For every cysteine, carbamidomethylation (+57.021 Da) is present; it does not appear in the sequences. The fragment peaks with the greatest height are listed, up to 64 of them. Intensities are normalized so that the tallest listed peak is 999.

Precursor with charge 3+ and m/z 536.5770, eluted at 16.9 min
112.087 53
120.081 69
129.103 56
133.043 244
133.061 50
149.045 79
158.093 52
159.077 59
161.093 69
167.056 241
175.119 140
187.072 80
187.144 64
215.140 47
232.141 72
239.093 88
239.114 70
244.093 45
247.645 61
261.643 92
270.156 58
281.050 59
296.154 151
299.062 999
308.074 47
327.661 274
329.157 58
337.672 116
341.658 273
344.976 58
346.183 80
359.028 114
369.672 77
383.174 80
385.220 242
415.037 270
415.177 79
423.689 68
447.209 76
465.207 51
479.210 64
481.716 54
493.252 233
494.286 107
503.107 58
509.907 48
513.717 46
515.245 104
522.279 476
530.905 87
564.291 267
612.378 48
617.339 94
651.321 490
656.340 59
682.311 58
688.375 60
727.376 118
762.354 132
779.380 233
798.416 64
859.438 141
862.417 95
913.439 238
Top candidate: RVEHCM[Oxidation]QSAFNGR (high, 99%)
Calculated mass: 1606.7093 Da
Explained intensity: 46%
Cleavages seen: 10 of 12
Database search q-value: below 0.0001
Source protein: fructose-bisphosphate aldolase (Pden_1920, A1B3C0)
Neutral mass: 1606.709 Da
Residues the ladder does not order: R1-E3
Peak labels:
651.32 y6
522.28 b4
341.66 b5^2
564.29 y5
133.04 immonium C(cam)
385.22 b3
779.38 y7
493.25 y4
175.12 y1
762.35 y7-NH3
494.29 a4
515.25 p-CH4SO^3
862.42 y8-CH4SO
261.64 b4^2
530.91 p-NH3^3
346.18 y3
415.18 b6^2
232.14 y2
120.08 b2-NH3^2
479.21 b7^2
682.31 b5
329.16 y3-NH3
112.09 immonium R-NH3
158.09 y1-NH3
513.72 b8-H2O^2

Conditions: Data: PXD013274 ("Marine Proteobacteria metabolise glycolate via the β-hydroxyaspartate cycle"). Sample source (organism): Paracoccus denitrificans PD1222. Enzymatic digestion was performed using trypsin. The experiment used Q Exactive as its mass spectrometer.